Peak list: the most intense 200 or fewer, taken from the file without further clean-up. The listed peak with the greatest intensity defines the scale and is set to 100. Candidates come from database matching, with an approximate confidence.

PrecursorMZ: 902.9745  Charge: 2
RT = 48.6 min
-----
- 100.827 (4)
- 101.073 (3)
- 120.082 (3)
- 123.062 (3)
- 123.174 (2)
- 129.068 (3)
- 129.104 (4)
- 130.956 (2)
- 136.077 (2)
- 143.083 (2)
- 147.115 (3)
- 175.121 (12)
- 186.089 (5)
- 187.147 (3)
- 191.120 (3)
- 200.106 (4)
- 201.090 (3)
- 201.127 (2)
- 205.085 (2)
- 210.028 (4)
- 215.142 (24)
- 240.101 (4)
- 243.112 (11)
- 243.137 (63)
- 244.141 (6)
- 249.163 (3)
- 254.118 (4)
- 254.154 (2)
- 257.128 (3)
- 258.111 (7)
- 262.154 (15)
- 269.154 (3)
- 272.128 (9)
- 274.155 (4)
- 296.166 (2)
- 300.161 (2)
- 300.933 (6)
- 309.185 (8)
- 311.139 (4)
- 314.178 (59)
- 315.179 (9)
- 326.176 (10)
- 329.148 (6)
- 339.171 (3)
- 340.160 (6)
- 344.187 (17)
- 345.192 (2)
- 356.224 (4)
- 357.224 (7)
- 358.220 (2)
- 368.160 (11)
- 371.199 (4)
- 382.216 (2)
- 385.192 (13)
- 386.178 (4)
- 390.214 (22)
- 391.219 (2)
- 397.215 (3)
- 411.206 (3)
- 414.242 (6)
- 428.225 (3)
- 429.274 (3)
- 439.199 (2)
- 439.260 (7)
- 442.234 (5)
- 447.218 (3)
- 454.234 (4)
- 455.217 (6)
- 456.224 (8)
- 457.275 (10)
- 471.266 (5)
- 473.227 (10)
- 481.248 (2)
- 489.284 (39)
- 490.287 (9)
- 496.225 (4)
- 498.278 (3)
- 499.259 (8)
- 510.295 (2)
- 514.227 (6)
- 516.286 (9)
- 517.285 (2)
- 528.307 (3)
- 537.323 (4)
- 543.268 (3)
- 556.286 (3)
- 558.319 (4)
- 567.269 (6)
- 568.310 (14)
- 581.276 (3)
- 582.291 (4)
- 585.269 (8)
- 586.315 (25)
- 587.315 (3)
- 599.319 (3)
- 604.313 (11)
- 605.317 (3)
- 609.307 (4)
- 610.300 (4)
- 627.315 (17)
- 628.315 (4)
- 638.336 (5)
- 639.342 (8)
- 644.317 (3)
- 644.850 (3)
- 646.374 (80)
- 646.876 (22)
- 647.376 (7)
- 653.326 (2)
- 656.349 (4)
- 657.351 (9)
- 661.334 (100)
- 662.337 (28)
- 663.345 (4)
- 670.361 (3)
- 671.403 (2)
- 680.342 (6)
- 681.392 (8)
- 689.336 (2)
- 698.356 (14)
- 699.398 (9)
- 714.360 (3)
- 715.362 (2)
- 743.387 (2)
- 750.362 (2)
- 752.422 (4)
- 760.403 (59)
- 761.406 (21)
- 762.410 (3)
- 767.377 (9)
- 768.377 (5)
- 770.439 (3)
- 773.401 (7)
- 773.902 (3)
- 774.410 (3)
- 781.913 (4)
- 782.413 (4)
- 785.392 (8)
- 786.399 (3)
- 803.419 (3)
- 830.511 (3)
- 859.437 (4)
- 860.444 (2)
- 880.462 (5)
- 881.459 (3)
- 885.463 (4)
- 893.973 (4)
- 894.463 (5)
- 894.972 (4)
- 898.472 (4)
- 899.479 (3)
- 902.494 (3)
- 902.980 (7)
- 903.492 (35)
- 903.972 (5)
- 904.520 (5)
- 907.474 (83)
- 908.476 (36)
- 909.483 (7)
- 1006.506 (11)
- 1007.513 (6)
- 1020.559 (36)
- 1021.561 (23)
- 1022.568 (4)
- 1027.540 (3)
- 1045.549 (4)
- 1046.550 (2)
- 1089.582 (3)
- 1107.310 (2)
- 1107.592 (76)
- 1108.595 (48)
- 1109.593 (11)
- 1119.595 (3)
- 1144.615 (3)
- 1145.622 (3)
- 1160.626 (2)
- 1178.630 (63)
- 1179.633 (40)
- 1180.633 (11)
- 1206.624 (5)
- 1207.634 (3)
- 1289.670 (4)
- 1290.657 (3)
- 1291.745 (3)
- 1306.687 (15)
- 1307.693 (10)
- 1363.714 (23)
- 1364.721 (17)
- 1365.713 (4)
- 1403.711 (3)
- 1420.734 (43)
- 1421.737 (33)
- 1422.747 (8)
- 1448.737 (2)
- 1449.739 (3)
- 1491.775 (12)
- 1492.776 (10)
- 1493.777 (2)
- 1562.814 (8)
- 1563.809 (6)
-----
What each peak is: y1 +R (175.121); y2 +S (262.154); y3 +Q (390.214); y4 +V (489.284); y5 +D (604.313); y6 +G (661.334); y7 +V (760.403); y8 +F (907.474); y9 +L (1020.559); y10 +S (1107.592); y11 +A (1178.630); y12 +Q (1306.687); y13 +G (1363.714); y14 +G (1420.734); y15 +A (1491.775); y16 +A (1562.814); y16^2 (781.913); b2 +IE (243.137); b3 +A (314.178); b5 +AG (442.234); b6 +G (499.259); b7 +Q (627.315); b8 +A (698.356); b9 +S (785.392); b10 +L (898.472); b11 +F (1045.549); b12 +V (1144.615); y2-H2O (244.141); y10-H2O (1089.582); y11-H2O (1160.626); y12-NH3 (1289.670); y12-H2O^2 (644.850); y14-NH3 (1403.711); y16-NH3^2 (773.401); b3-H2O (296.166); b6-H2O (481.248); b7-H2O (609.307); b8-H2O (680.342); b9-H2O (767.377); b10-H2O (880.462); b11-H2O (1027.540); a2 (215.142); a5 (414.242); a7 (599.319); a8 (670.361); prec-H2O^2 (893.973); prec-NH3^2 (894.463); prec^2 (902.980); internal AG (129.068); internal AA (143.083); internal GQ (186.089); internal QA (200.106); internal EA (201.090); internal SL (201.127); internal GGQ (243.112); internal EAA-H2O (254.118); internal GQA (257.128); internal EAA (272.128); internal EAAG (329.148); internal VGDV (371.199); imm. Q (101.073); imm. F (120.082); b3 iso1 (315.179); y3 iso1 (391.219); y4 iso1 (490.287); y5 iso1 (605.317); b7 iso1 (628.315); y6 iso1 (662.337); y6 iso2 (663.345); y7 iso1 (761.406); y7 iso2 (762.410); b9-H2O iso1 (768.377); y16-NH3^2 iso1 (773.902); y16-NH3^2 iso2 (774.410); y16^2 iso1 (782.413); b9 iso1 (786.399); b10-H2O iso1 (881.459); prec-NH3^2 iso1 (894.972); b10 iso1 (899.479); y8 iso1 (908.476); y8 iso2 (909.483); y9 iso1 (1021.561); y9 iso2 (1022.568); b11 iso1 (1046.550); y10 iso1 (1108.595); y10 iso2 (1109.593); b12 iso1 (1145.622); y11 iso1 (1179.633); y11 iso2 (1180.633); y12 iso1 (1307.693); y13 iso1 (1364.721); y13 iso2 (1365.713); y14 iso1 (1421.737); y14 iso2 (1422.747); y15 iso1 (1492.776); y15 iso2 (1493.777); y16 iso1 (1563.809)
ID: IEAAGGQASLFVGDVQSR (prob. 99%)
Elemental formula: C77H125N23O27
Intensity explained: 69%
Backbone bonds with an ion: 16 of 17
Taxon: Leuconostoc gelidum
Stretches of unproven order: I1-E2

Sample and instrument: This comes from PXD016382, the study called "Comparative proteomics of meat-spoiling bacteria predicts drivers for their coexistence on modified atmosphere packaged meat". The sample: material: bacterial cells; medium: meat simulation medium; time: exponential growth phase. Digestion protease: trypsin. Fragmentation was carried out by HCD, with Q Exactive HF-X as the instrument.